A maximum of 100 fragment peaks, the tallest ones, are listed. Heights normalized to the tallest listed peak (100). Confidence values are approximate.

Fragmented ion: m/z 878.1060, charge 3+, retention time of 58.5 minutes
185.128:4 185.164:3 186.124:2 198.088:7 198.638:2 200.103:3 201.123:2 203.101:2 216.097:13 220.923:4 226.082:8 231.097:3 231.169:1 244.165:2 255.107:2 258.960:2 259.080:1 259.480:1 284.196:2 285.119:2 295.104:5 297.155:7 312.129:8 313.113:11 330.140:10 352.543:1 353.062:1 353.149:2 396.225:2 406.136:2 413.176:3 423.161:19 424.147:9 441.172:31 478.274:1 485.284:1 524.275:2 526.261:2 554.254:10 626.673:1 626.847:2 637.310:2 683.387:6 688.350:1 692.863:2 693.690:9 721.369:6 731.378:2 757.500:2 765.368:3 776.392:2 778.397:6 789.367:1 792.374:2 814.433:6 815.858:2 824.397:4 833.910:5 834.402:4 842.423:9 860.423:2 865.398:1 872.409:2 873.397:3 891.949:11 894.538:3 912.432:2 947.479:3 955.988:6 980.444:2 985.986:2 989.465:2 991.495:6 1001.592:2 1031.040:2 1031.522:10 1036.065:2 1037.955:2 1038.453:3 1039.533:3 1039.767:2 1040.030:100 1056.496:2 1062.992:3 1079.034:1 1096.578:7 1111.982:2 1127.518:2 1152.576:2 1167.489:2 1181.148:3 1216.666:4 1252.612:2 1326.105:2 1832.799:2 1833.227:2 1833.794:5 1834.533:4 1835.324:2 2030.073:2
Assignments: 692.863 = y11 2+, 721.369 = y12 2+, 778.397 = y13 2+, 842.423 = y14 2+, 891.949 = y15 2+, 955.988 = y16 2+, 991.495 = y17 2+, 1040.030 = y18 2+, 1096.578 = y19 2+, 226.082 = b2, 313.113 = b3, 441.172 = b4, 554.254 = b5, 683.387 = y5-H2O, 833.910 = y14-NH3 2+, 947.479 = y16-NH3 2+, 1031.040 = y18-H2O 2+, 1031.522 = y18-NH3 2+, 1252.612 = y22-NH3 2+, 295.104 = b3-H2O, 423.161 = b4-H2O, 424.147 = b4-NH3, 198.088 = a2, 285.119 = a3, 413.176 = a4, 526.261 = a5, 200.103 = int(AQ), 216.097 = int(SQ), 297.155 = int(PAQ), 312.129 = int(NSQ-H2O), 330.140 = int(NSQ), 396.225 = int(PAQV)
Best match: (-17.03)-QNSQLPAQVQNGPSQEELEIQRR [confident]
Mods: cyclisation to pyroglutamate on the N-terminus
Chemical formula: C109H178N36O40
Calculated mass: 2631.3001 Da
Precursor error: -1.5 ppm
Share of listed intensity explained: 67%
Cleavages seen: 11 of 22
Protein: Protein enabled homolog (ENAH, Q8N8S7)
Protein's organism: Homo sapiens
Precursor neutral mass: 2631.296 Da
Order not shown by the fragments: Q1-N2, P13-R23

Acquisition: Sample from Homo sapiens. Sample conditions: strain: HEK293; material: cell lysate; extract: GFP-Trap affinity pull-down. Protease: trypsin. Data were collected with HCD fragmentation on Q Exactive HF-X.